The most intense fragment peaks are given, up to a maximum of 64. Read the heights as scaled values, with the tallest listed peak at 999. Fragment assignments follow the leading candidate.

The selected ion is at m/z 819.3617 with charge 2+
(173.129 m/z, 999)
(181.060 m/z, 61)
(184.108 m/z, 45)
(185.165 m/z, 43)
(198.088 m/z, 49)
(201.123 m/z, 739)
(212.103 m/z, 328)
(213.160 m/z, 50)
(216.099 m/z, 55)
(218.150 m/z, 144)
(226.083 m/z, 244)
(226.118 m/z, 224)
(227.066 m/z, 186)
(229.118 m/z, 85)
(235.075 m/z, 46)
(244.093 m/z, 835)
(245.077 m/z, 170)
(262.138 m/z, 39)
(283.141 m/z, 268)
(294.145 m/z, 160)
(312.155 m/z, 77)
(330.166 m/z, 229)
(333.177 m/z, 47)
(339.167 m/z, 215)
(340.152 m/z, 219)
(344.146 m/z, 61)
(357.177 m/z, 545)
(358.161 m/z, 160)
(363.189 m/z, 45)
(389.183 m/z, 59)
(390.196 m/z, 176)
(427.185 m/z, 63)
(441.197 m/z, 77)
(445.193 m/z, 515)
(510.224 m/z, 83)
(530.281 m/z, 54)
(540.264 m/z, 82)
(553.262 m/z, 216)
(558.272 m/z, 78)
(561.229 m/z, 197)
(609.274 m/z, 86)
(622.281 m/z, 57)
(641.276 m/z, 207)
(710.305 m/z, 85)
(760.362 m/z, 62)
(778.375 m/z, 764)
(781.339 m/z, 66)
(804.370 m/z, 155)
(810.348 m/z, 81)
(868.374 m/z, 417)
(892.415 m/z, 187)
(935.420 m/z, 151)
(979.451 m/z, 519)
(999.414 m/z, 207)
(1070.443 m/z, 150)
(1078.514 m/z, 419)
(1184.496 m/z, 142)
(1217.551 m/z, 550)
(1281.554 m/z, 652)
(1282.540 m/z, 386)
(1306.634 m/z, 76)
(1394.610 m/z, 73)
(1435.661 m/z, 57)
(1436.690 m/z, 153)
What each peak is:
262.14: y2 +DK
363.19: y3 +T
510.22: y4 +M(+15.99)
710.31: y6 +AE
781.34: y7 +A
868.37: y8 +S
999.41: y9 +M
1070.44: y10 +A
1184.50: y11 +N
1281.55: y12 +P
641.28: y12²⁺
244.09: b2 +QD
357.18: b3 +L
804.37: y8-CH4SO
935.42: y9-CH4SO
1217.55: y12-CH4SO
609.27: y12-CH4SO²⁺
226.08: b2-H2O
227.07: b2-NH3
339.17: b3-H2O
340.15: b3-NH3
622.28: b6-NH3
216.10: a2
810.35: precursor-H2O²⁺
283.14: int(PNA)
Putative peptide: QDLPNAMSAAEM(+15.99)TDK (confidence 99%)
Chemical formula: C65H108N18O27S2
Monoisotopic mass: 1636.7073 Da
Precursor error: +1.0 ppm
Share of listed intensity explained: 42%
Bonds covered: 11 of 14
Observed mass: 1636.709 Da
Residues whose order the peaks leave open: Q1-D2, A10-E11, D14-K15
Probably mixed in: TVEDIVSNPQYGDAK/2 at m/z 818.40, with b2 201.12, y2 218.15, b3 330.17, y3 333.18, y4 390.20, b4 445.19, y5 553.26, y7 778.38, y8 892.42, y9 979.45, y10 1078.51, y12 1306.63

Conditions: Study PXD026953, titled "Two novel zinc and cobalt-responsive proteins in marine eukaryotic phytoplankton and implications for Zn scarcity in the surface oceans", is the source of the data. The sample: organism: Thalassiosira pseudonana; strain: CCMP1335; material: whole cells; treatment: cobalt added (no zinc); time: log phase; medium: EDTA-buffered trace metal seawater medium. The peptides result from digestion with trypsin. Note that the instrument was Q Exactive.